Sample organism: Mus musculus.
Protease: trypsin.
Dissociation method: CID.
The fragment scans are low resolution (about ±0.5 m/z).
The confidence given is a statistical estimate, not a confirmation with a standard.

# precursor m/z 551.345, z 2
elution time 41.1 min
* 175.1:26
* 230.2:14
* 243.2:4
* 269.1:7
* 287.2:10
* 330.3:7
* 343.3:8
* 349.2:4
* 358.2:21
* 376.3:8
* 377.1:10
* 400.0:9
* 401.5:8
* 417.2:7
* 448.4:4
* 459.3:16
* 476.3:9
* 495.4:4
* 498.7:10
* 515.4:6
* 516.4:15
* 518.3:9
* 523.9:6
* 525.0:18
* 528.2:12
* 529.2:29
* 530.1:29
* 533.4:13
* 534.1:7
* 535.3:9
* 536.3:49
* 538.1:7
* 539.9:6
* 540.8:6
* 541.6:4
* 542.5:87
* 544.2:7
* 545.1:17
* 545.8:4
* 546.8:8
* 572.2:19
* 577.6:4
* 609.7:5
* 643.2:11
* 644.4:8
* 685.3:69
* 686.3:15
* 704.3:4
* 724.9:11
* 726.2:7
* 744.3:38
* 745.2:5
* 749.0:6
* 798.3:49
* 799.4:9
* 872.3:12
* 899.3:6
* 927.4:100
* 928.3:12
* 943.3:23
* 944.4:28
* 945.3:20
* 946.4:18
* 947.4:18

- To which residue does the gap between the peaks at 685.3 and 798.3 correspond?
  The difference is 113.0, which corresponds to leucine or isoleucine (L/I), residue mass 113.1.

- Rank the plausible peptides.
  {"[+229.1629]-QTLLIER": 0.98}

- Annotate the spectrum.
  y1+	175.1
b1+	358.2
y4+	530.1
prec-H2O++	542.5
a3+	544.2
b3+	572.2
y5+	643.2
b4+	685.3
b4+ 13C	686.3
y6-H2O+	726.2
y6+	744.3
y6+ 13C	745.2
b5+	798.3
b5+ 13C	799.4
b6+	927.4
b6+ 13C	928.3

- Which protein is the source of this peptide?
  Acidic fibroblast growth factor intracellular-binding protein (Fibp, Q9JI19), residues 89 to 95; the same sequence is also encoded elsewhere (other genes: 1).

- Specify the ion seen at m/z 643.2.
  That peak, m/z 643.2, is y5+: the last 5 residues (LLIER), charge 1+.